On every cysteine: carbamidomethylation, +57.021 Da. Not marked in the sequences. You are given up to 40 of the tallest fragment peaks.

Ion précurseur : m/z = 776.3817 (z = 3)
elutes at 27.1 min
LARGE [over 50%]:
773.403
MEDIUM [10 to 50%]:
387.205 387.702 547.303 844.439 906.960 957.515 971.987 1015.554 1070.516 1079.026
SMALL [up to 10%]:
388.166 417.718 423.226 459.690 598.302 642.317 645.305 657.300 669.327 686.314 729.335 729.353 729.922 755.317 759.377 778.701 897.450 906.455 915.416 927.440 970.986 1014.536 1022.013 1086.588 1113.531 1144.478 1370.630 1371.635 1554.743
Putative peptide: AVDTEEGPKWEAGLAPETELGK - 90%
Mods: none | Precursor error: -4.1 ppm | Cleavages seen: 10 of 21
Fragment ions: 547.30 (y5) | 773.40 (y7) | 387.21 (y7^2) | 844.44 (y8) | 957.52 (y9) | 1014.54 (y10) | 906.46 (y17^2) | 970.99 (y18^2) | 1079.03 (y20^2) | 927.44 (b9) | 1113.53 (b10) | 657.30 (b12^2) | 1370.63 (b13) | 1554.74 (b15) | 897.45 (y17-18^2) | 1070.52 (y20-17^2) | 906.96 (y17^2 isotope) | 1371.64 (b13 isotope)

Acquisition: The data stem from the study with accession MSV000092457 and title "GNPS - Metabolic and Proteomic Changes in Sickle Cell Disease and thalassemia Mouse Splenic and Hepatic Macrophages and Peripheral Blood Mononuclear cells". The sample was sourced from Mus musculus. Conditions of this sample: material: spleen macrophages; health: beta-thalassemia; genotype: Hbbth3/+ (heterozygous beta1/beta2 globin deletion). The proteins underwent trypsin digestion. Run on timsTOF Pro 2.